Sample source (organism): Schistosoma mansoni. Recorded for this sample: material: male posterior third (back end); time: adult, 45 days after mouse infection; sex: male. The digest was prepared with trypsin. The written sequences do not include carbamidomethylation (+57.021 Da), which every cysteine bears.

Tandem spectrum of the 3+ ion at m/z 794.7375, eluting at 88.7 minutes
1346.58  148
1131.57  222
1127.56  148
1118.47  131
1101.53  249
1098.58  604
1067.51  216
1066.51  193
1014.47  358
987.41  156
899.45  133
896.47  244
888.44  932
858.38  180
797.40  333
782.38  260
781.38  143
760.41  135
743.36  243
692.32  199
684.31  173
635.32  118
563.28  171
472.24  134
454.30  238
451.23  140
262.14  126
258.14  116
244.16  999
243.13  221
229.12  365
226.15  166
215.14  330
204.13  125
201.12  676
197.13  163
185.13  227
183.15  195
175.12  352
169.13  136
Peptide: VAHQTM[Oxidation]IVVDSSPLPVEGTETR
Posterior probability: 90%
Molecular formula: C101H168N28O36S
Calculated monoisotopic mass: 2381.1897 Da
Share of listed intensity explained: 29%
Cleavages seen: 8 of 21
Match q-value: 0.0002
Protein match: Jab1/MPN domain metalloenzyme (M67 family) (A0A3Q0KLT6)
Protein positions: 107-128
Assigned peaks:
888.44	y8+
1098.58	y10+
175.12	y1+
797.40	b7+
896.47	b8+
692.32	y6+
684.31	b6+
563.28	y5+